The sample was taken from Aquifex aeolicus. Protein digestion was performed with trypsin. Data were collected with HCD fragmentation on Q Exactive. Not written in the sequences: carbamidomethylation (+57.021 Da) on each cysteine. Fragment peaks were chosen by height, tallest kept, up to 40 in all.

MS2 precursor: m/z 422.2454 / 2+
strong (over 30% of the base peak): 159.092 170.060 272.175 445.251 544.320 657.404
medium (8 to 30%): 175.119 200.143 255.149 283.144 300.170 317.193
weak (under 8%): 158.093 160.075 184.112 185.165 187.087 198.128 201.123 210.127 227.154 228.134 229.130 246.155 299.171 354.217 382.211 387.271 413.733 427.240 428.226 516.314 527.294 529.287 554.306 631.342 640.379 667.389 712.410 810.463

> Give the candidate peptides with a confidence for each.
WLVQAAR
Match confidence: confident
Alternative assignments: -

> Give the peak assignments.
m/z 158.093: y1-17
m/z 159.092: Imm-W
m/z 175.119: y1
m/z 228.134: int. VQ
m/z 229.130: y2-17
m/z 246.155: y2
m/z 272.175: a2
m/z 299.171: int. VQA
m/z 300.170: b2
m/z 317.193: y3
m/z 413.733: precursor-17(2+)
m/z 427.240: y4-18
m/z 428.226: y4-17
m/z 445.251: y4
m/z 527.294: b4
m/z 544.320: y5
m/z 640.379: y6-17
m/z 657.404: y6